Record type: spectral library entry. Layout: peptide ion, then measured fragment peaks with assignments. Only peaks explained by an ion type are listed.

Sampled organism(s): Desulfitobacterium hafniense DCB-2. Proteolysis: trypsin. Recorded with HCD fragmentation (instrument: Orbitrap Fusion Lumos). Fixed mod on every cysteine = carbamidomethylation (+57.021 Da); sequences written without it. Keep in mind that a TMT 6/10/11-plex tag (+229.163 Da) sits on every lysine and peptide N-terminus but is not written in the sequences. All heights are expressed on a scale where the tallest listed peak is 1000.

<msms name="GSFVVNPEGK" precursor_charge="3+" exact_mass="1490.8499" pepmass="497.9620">
<x>120.082 199.110 212.106 214.121 227.105 230.173 272.672 287.195 321.199 330.204 346.234 356.218 374.229 376.281 433.303 493.304 503.288 521.299 544.337 562.348 592.374 620.369 641.391 659.402 691.444 719.439 756.420 773.446 805.488 833.483</x>
<intensity>19 143 16 51 85 222 10 43 56 217 52 12 236 94 732 323 36 1000 200 435 332 918 30 465 58 223 19 35 22 110</intensity>
<annotation>"imm(F)" "internal PE-CO" "internal NP" "internal VN" "internal PE" "cleaved tag" "y3-H2O^2" "b1" "y4-H2O^2" "y4^2" "a2" "b2-H2O" "b2" "y1" "y2" "a3" "b3-H2O" "b3" "y3-H2O" "y3" "a4" "b4" "y4-H2O" "y4" "a5" "b5" "y5-NH3" "y5" "a6" "b6"</annotation>
</msms>
How sure: secure, 99%

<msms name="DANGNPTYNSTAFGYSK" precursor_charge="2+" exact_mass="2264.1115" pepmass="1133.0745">
<x>230.172 345.202 376.280 416.241 463.312 502.289 530.282 587.305 673.355 683.399 701.348 1089.586</x>
<intensity>703 490 420 334 448 364 406 469 866 746 1000 354</intensity>
<annotation>"cleaved tag" "b1" "y1" "b2" "y2" "a3" "b3" "b4" "a5" "y4" "b5" "y8"</annotation>
</msms>
How sure: secure, 99%

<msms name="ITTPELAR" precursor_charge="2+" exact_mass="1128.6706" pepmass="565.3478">
<x>158.094 175.121 229.132 230.172 315.262 340.190 342.217 343.258 359.244 444.306 517.360 527.344 545.355 568.314 585.340 743.458 771.451 787.437 856.543 884.536</x>
<intensity>60 250 44 1000 99 55 30 112 100 77 25 40 167 53 65 57 280 160 26 61</intensity>
<annotation>"y1-NH3" "y1" "y2-NH3" "cleaved tag" "a1" "internal PEL" "y3-NH3" "b1" "y3" "b2" "a3" "b3-H2O" "b3" "y5-NH3" "y5" "a5" "b5" "y7" "a6" "b6"</annotation>
</msms>
How sure: secure, 99%